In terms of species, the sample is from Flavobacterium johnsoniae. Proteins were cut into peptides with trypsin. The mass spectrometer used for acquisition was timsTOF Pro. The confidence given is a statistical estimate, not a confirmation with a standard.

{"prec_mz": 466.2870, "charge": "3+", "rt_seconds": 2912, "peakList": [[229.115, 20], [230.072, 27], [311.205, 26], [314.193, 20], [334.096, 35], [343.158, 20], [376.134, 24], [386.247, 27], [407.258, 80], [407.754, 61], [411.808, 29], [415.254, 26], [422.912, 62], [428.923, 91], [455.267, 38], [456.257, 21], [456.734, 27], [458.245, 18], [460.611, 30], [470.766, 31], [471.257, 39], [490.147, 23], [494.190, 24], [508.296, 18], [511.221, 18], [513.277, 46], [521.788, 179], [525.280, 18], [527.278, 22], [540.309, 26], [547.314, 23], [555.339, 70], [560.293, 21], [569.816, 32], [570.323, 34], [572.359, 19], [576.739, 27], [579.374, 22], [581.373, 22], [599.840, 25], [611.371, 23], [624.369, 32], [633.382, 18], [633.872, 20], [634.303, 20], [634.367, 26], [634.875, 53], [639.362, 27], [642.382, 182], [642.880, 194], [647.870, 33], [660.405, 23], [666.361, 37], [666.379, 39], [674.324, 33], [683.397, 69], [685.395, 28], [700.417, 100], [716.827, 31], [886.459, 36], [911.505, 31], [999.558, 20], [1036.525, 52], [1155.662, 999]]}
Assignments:
y5: 572.359
y6 +Q: 700.417
y7(2+) +L: 407.258
y9(2+) +ND: 521.788
y10 +L: 1155.662
y11(2+) +K: 642.382
y2-NH3: 314.193
y5-NH3: 555.339
y6-NH3: 683.397
y8-NH3: 911.505
y8-NH3(2+): 456.257
y9-NH3(2+): 513.277
y10-NH3(2+): 569.816
y11-H2O(2+): 633.382
y11-NH3(2+): 633.872
p-NH3(3+): 460.611
int LND: 343.158
int KLND: 471.257
y10-NH3(2+)+i: 570.323
y11(2+)+i: 642.880
Sequences that fit:
  IKLNDLQGALRR	confident
Mods: none
Elemental formula: C60H109N21O17
Monoisotopic mass: 1395.8310 Da
Explained intensity: 62%
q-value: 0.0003
From protein: DNA-directed RNA polymerase subunit beta (rpoB, A5FIJ3)
Location: 1003-1014
Protein's organism: Flavobacterium johnsoniae
Neutral mass: 1395.839 Da